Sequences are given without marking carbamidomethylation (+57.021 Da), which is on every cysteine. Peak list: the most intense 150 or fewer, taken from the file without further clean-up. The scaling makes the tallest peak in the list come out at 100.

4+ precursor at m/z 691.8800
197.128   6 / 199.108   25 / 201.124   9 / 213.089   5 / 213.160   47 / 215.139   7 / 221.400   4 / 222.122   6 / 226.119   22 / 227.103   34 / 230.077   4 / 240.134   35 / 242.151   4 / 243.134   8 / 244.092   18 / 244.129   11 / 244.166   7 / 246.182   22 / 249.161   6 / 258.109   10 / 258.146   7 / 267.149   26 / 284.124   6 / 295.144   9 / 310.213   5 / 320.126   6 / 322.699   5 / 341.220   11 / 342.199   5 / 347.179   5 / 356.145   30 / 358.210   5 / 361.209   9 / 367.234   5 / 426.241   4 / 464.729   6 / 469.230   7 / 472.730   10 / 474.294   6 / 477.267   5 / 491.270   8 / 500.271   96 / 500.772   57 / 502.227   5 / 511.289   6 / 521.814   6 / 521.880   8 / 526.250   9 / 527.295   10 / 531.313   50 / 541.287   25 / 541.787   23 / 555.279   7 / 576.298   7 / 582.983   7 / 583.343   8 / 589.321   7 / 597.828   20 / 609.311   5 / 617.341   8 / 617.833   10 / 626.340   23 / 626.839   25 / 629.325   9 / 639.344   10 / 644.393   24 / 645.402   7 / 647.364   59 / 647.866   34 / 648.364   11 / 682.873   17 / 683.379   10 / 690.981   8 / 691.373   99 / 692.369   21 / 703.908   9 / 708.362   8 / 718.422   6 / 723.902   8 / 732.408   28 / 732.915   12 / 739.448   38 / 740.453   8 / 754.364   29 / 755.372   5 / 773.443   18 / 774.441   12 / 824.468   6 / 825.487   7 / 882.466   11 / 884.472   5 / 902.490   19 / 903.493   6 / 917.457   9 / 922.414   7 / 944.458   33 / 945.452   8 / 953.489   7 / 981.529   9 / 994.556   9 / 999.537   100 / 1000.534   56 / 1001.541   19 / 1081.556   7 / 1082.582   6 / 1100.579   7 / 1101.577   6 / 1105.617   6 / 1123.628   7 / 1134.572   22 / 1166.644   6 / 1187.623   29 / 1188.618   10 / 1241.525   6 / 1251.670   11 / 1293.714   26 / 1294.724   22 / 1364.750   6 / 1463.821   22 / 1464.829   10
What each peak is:
mz,ion
246.182,y2+ +KV
361.209,y3+ +D
474.294,y4+ +L
531.313,y5+ +G
644.393,y6+ +L
322.699,y6++
773.443,y7+ +E
902.490,y8+ +E
999.537,y9+ +P
500.271,y9++
1100.579,y10+ +T
1187.623,y11+ +S
213.160,b2+ +VI
341.220,b3+ +Q
583.343,b5+ +EL
739.448,b6+ +R
1293.714,b11+
647.364,b11++
703.908,b12++ +L
1463.821,b13+ +G
732.408,b13++
884.472,y8-H2O+
981.529,y9-H2O+
491.270,y9-H2O++
1082.582,y10-H2O+
723.902,b13-NH3++
197.128,internal TL-H2O
199.108,internal PT
201.124,internal IS
215.139,internal TL
227.103,internal PE
240.134,internal GIS-H2O
242.151,internal IQ
243.134,internal EL
244.092,internal NE
244.129,internal DK
258.109,internal QE
258.146,internal GIS
356.145,internal PEE
469.230,internal PEEL
526.250,internal PEELG
527.295,internal QELR
555.279,internal PTLNE
500.772,y9++ isotope
645.402,y6+ isotope
647.866,b11++ isotope
648.364,b11++ 2nd isotope
732.915,b13++ isotope
740.453,b6+ isotope
774.441,y7+ isotope
903.493,y8+ isotope
1000.534,y9+ isotope
1001.541,y9+ 2nd isotope
1101.577,y10+ isotope
1188.618,y11+ isotope
1294.724,b11+ isotope
1464.829,b13+ isotope
Sequence: VIQELRPTLNELGISTPEELGLDKV isolated at M+1 (90%)
Mods: none
Formula: C122H207N31O41
Monoisotopic mass: 2762.5066 Da
Intensity explained: 62%
Cleavages seen: 17 of 24
Precursor neutral mass: 2763.491 Da (M+1 peak)

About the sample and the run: The sample material stems from Homo sapiens. The sample: material: cord blood-derived erythroid cells; fraction: SCX fraction 3; method: Q Exactive, label-free. Fragmentation = HCD.